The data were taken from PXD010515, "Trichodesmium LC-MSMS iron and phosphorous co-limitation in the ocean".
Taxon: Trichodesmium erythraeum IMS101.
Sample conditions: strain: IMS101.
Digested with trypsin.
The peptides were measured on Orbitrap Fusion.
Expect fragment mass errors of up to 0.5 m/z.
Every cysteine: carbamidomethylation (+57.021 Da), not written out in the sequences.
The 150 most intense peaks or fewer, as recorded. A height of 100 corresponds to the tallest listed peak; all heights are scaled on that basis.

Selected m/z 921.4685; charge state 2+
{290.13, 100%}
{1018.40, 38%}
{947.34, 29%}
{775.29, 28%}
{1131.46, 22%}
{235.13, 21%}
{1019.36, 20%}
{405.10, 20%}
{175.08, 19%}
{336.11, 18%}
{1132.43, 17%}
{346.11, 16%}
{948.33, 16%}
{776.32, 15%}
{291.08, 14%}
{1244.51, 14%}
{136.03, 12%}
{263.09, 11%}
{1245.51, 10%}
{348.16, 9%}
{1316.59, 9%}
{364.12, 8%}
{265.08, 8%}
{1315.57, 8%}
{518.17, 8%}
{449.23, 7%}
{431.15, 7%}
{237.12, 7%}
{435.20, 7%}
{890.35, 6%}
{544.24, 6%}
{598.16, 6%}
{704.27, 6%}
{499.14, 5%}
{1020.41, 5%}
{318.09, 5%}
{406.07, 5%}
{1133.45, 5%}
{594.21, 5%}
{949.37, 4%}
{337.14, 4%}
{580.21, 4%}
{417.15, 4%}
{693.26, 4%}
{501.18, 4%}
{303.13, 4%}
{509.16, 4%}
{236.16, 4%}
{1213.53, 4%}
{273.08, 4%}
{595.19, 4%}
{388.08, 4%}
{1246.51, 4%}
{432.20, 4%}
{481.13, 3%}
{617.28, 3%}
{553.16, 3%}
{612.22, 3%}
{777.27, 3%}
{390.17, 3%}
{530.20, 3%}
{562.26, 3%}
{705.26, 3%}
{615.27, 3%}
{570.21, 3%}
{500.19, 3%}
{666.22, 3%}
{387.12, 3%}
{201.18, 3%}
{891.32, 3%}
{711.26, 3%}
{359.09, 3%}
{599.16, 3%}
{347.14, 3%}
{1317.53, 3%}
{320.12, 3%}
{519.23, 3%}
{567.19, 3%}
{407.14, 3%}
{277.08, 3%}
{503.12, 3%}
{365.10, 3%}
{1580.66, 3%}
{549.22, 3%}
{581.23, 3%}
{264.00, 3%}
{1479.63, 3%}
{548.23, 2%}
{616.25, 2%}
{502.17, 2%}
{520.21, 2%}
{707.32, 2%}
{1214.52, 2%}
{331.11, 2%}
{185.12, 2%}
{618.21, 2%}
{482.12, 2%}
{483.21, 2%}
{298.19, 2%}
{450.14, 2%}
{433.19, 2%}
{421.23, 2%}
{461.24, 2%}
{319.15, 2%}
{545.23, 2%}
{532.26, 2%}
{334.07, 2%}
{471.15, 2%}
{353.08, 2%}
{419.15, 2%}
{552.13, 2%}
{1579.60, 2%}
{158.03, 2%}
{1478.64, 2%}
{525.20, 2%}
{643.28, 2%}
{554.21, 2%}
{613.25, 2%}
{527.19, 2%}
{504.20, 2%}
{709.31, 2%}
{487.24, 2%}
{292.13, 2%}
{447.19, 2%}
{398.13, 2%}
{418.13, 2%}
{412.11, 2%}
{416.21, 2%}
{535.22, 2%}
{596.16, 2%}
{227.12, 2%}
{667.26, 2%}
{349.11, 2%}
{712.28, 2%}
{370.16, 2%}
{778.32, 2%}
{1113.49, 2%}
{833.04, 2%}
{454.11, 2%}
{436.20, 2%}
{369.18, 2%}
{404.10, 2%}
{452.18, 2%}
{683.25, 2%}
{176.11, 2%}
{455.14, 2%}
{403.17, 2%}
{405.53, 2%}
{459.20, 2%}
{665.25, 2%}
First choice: YVTYALLAGDASVLN[Deamidated]DR, 0.99
PTMs: deamidation on N15
Chemical formula: C82H128N20O28
Theoretical neutral mass: 1840.9207 Da
Precursor mass error: +1.0 ppm
Explained intensity: 60%
Backbone bonds with an ion: 15 of 16
From protein: Phycobilisome protein (Tery_0998, Q117E8)
Observed mass: 1840.922 Da
Identified fragments:
175.08	y1
235.13	a2
263.09	b2
273.08	y2-NH3
290.13	y2
336.11	a3
346.11	b3-H2O
364.12	b3
365.10	b3 iso1
387.12	y3-H2O
388.08	y3-NH3
405.10	y3
499.14	a4
509.16	b4-H2O
518.17	y4
519.23	y4 iso1
570.21	a5
580.21	b5-H2O
598.16	b5
617.28	y5
693.26	b6-H2O
704.27	y6
705.26	y6 iso1
711.26	b6
712.28	b6 iso1
775.29	y7
776.32	y7 iso1
890.35	y8
891.32	y8 iso1
947.34	y9
948.33	y9 iso1
1018.40	y10
1019.36	y10 iso1
1131.46	y11
1132.43	y11 iso1
1244.51	y12
1245.51	y12 iso1
1315.57	y13